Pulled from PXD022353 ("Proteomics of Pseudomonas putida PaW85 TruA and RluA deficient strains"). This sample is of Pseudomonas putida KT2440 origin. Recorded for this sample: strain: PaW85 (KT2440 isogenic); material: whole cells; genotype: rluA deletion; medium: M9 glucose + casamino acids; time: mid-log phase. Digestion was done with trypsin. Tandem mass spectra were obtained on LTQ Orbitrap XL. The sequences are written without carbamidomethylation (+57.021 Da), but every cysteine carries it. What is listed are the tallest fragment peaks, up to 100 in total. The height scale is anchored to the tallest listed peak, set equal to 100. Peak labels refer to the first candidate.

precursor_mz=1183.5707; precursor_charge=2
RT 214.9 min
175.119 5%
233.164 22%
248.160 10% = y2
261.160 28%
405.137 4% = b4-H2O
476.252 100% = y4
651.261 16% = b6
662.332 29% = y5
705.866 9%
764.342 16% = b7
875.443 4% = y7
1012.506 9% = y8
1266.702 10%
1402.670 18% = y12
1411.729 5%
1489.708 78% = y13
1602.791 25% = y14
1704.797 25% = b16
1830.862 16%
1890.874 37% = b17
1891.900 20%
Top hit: N[Deamidated]GSYLDLLSSTTTHNVWPMTK (highly likely)
PTMs: deamidation on N1; Elemental formula: C104H160N26O35S; Theoretical neutral mass: 2365.1260 Da; Error: +0.4 ppm; Explained intensity: 76%; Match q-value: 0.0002; Protein's organism: Pseudomonas putida; Precursor neutral mass: 2365.127 Da